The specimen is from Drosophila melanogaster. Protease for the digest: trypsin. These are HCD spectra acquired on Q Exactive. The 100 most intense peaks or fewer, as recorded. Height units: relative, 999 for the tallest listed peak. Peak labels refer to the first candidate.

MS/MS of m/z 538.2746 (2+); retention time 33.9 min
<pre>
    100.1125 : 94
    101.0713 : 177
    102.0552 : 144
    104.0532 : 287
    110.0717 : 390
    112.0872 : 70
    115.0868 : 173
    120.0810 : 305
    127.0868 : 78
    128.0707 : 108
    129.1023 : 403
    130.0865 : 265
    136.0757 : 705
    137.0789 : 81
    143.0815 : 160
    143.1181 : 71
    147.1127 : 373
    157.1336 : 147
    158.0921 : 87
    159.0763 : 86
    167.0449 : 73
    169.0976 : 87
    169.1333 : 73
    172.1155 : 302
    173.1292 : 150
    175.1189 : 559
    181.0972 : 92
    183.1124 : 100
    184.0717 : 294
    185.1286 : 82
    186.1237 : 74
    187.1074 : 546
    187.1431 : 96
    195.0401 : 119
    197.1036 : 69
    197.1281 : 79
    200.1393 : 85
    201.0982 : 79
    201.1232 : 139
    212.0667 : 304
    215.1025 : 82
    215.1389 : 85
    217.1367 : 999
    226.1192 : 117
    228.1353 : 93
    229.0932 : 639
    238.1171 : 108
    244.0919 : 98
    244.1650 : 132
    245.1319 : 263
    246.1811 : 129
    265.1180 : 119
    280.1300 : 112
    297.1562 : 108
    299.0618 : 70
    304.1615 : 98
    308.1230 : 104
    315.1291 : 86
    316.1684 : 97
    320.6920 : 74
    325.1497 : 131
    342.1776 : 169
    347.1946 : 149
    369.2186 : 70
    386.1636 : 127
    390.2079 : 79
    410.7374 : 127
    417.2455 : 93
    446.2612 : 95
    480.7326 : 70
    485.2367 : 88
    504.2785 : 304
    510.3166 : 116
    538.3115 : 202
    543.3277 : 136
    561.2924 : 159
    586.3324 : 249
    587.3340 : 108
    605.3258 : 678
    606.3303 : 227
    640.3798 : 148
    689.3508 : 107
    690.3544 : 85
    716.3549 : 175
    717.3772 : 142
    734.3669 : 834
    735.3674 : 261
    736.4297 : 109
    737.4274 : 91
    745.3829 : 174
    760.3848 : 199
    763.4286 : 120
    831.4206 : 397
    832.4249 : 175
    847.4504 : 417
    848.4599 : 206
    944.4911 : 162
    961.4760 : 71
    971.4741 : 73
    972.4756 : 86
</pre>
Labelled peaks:
- y1 +R, 175.12
- y2 +E, 304.16
- y3 +I, 417.25
- y4 +S, 504.28
- y5 +T, 605.33
- y6 +E, 734.37
- y7 +L, 847.45
- b2 +NN, 229.09
- b3 +L, 342.18
- y1-NH3, 158.09
- y6-H2O, 716.35
- b2-NH3, 212.07
- b3-NH3, 325.15
- a2, 201.10
- Imm-E, 102.06
- Imm-R-NH3, 112.09
- y5 isotope, 606.33
- y6 isotope, 735.37
- y7 isotope, 848.46
Sequence: NNLETSIER
How sure: 99%
Calculated mass: 1074.5306 Da; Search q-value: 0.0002; Measured neutral mass: 1074.535 Da; Order not shown by the fragments: none